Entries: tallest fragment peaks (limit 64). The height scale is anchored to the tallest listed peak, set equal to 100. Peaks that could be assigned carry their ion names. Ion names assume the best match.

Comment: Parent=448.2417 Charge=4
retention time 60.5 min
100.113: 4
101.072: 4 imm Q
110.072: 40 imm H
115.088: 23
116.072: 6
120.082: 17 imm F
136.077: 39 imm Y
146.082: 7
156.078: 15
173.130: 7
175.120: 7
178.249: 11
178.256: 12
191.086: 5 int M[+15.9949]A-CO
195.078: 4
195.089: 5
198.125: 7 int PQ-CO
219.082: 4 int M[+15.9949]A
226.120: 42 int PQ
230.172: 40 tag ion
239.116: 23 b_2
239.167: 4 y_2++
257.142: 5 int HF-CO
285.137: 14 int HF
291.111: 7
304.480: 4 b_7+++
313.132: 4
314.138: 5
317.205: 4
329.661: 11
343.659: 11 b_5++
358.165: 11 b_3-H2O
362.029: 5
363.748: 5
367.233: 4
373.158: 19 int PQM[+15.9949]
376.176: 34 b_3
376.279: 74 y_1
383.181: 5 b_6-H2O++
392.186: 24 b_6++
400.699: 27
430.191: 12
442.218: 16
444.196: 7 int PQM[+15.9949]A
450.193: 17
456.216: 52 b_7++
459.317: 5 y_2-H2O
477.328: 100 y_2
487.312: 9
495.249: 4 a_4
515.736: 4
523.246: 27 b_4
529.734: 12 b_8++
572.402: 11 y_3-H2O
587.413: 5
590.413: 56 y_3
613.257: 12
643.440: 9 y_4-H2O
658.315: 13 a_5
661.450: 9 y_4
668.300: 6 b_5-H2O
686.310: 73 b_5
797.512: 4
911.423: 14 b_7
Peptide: THHFYPQM[+15.9949]AALTK[+229.1629] [0.99]
Mods: oxidation on M8 and a TMT 6/10/11-plex tag on K13
Molecular formula: C79[13C]4H125N20[15N]O21S
Monoisotopic mass: 1788.9184 Da
Explained intensity: 77%
Species: Desulfitobacterium hafniense
Observed mass: 1788.938 Da
Order not fixed by the main ion series: T1-H2

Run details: Derived from Desulfitobacterium hafniense DCB-2. The sample: strain: DCB-2; material: cells; extract: OFF-Gel peptide fraction; fraction: 10. Protease: trypsin. Spectra were recorded on Orbitrap Fusion Lumos using HCD fragmentation.